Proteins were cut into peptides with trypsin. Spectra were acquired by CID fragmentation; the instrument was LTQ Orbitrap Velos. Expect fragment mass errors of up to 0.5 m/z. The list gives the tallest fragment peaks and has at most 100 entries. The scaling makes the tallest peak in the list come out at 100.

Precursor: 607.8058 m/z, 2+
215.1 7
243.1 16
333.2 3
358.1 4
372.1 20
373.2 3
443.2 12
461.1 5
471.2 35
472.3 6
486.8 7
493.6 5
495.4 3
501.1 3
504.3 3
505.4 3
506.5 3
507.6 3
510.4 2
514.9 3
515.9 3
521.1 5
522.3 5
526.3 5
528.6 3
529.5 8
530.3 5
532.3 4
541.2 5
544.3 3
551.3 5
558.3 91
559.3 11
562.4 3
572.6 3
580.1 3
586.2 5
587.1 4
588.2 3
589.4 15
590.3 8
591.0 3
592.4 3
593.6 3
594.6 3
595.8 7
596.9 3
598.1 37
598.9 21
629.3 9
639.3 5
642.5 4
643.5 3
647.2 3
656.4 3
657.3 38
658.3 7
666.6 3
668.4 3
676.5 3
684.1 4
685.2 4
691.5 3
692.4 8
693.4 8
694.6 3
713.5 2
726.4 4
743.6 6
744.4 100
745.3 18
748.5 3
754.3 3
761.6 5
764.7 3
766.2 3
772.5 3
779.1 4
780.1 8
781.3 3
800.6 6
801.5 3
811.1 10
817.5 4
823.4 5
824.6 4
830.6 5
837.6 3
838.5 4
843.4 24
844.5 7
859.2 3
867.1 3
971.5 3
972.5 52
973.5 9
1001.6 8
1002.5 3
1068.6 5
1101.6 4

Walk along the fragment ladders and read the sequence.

The precursor's neutral mass is 1213.597 Da, given m/z 607.8058 and charge 2+.

y ladder, read from the C-terminal end, beginning with water plus a proton (19.018):
y ion 558.3: +539.3 = a gap (residues unknown)
y ion 744.4: +186.1 = W
y ion 843.4: +99.0 = V
y ion 972.5: +129.1 = E
y ion 1101.6: +129.1 = E
Between the last y ion and the whole peptide (MH+): 113.0 = L/I

For the b series, read from the N-terminus and start from a proton (1.007):
b2 243.1: +242.1 = a gap that may be E + L/I, or K/Q + N (this step gives no order)
b3 372.1: +129.0 = E
b4 471.2: +99.1 = V
b5 657.3: +186.1 = W
b6 754.3: +97.0 = P
b ion 1068.6: +314.3 = a gap that may be K/Q + W (this step gives no order)
MH+ less water exceeds the last b ion by 128.0, corresponding to K/Q

Combined: LEEVWP<gap 314.3>(K/Q). These steps give only the mass of each gap. L = Leu or Ile.

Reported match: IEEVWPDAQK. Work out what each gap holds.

DAQ accounts for the 314.3 gap (calc. 314.123).
Whole peptide: calculated 1213.598 Da, measured 1213.597.

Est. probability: 0.99
Ions assigned: 215.1 -> a2, 243.1 -> b2, 372.1 -> b3, 373.2 -> b3 isotope, 443.2 -> a4 or y4-H2O, 471.2 -> b4, 472.3 -> b4 isotope, 558.3 -> y5, 559.3 -> y5 isotope, 629.3 -> a5, 639.3 -> b5-H2O, 657.3 -> b5, 658.3 -> b5 isotope, 744.4 -> y6, 745.3 -> y6 isotope, 754.3 -> b6, 843.4 -> y7, 844.5 -> y7 isotope, 972.5 -> y8, 973.5 -> y8 isotope, 1068.6 -> b9, 1101.6 -> y9